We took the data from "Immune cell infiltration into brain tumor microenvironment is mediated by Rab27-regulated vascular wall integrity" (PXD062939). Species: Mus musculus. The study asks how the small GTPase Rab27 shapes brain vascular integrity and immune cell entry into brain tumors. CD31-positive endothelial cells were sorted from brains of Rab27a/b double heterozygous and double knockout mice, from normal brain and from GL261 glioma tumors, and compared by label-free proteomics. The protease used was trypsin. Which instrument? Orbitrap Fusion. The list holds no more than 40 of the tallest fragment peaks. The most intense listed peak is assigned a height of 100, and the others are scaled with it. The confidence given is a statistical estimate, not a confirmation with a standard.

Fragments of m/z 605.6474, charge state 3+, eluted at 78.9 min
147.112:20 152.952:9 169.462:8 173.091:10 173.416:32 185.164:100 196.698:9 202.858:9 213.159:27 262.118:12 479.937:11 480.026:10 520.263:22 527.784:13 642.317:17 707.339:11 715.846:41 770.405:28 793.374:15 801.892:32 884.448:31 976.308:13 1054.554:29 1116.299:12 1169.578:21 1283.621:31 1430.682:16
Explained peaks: 147.112 = y1; 1054.554 = y9; 527.784 = y9 2+; 1169.578 = y10; 1283.621 = y11; 642.317 = y11 2+; 1430.682 = y12; 715.846 = y12 2+; 801.892 = y14 2+; 213.159 = b2; 707.339 = y12-NH3 2+; 793.374 = y14-NH3 2+; 185.164 = a2; 173.091 = int TA; 262.118 = int FN
Best candidate: VITAFNDDLNHLDSLK
Match confidence: 90%
Mods: none | Formula: C80H127N21O27 | Protein's organism: Mus musculus | Neutral mass: 1813.920 Da | Order not fixed by the main ion series: V1-I2, T3-A4, D8-L15